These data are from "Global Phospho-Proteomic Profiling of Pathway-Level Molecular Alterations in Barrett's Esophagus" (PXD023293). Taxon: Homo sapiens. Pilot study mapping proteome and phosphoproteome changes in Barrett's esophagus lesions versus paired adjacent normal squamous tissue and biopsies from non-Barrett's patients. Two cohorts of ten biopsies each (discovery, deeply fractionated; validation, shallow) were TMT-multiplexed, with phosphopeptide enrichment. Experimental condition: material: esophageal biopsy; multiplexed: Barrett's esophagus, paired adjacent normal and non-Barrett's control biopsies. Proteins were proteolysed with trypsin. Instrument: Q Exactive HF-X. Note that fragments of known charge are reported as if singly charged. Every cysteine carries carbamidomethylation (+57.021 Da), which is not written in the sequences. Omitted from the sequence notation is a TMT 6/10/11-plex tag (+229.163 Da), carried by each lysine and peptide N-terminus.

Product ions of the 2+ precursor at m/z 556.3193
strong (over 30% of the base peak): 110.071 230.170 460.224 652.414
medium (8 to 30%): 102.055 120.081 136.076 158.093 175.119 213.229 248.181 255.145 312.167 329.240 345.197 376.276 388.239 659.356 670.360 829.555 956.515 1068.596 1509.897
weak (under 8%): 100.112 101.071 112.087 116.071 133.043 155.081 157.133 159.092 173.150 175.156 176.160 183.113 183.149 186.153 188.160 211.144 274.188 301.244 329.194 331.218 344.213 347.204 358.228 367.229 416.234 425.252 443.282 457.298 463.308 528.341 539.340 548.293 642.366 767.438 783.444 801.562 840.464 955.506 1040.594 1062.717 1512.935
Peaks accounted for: R-17 immonium 112.087, y1-17 158.093, y1 175.119, whole tag 230.170, y2-17 255.145, y3-17 312.167, y3 329.194, b1 345.197, y4-17 425.252, b2 460.224, a4 642.366, y6 652.414, b4 670.360, y7 767.438, b5 783.444, b6 840.464
Peptide: DDIPLGPR 50%; else DDIPGLPR 25%